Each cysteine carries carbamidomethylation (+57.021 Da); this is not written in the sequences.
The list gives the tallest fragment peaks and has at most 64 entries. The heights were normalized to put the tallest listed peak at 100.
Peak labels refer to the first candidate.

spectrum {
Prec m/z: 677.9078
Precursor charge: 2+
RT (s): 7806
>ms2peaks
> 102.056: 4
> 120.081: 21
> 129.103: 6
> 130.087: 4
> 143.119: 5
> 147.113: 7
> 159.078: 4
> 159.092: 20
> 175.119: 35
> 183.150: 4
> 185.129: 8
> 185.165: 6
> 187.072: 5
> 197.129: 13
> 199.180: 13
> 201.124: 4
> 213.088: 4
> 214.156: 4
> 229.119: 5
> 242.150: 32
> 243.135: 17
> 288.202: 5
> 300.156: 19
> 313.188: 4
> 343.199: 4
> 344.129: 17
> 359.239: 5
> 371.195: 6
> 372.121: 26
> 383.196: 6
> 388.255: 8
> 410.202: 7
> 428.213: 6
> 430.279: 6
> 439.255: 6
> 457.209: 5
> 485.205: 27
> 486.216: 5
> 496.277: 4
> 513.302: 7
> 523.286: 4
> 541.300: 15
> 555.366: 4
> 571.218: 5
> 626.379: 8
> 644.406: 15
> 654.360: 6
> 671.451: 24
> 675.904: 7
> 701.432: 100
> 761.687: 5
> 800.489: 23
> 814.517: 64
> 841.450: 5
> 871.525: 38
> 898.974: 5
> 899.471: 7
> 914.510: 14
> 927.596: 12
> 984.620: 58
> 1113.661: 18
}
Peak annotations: y1 = 175.12, y2 = 288.20, y3 = 359.24, y4 = 430.28, y6 = 644.41, y7 = 701.43, y8 = 814.52, y9 = 927.60, y10 = 984.62, y11 = 1113.66, b3 = 242.15, b4 = 371.20, b5 = 428.21, b6 = 541.30, b5-H2O = 410.20, b6-H2O = 523.29, a3 = 214.16, a4 = 343.20, a6 = 513.30, int(GT) = 159.08, int(AL) = 185.13, int(EG) = 187.07, int(LE) = 243.14, int(LEG) = 300.16, imm E = 102.06
Putative IDs:
  GALEGLIGTLAALR (confident)
Molecular formula: C60H107N17O18; Calculated mass: 1353.7980 Da; Precursor mass error: +2.2 ppm; Cleavages seen: 10 of 13; Protein's organism: Paracoccus denitrificans; Measured neutral mass: 1353.801 Da

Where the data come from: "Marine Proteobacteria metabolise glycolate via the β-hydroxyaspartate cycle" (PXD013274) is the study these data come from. The sample derives from Paracoccus denitrificans PD1222. Experimental condition: strain: PD1222; material: cells; time: mid-exponential phase; extract: SDS lysate, tryptic peptides (SP3). Proteolysis: trypsin. The peptides were measured on Q Exactive.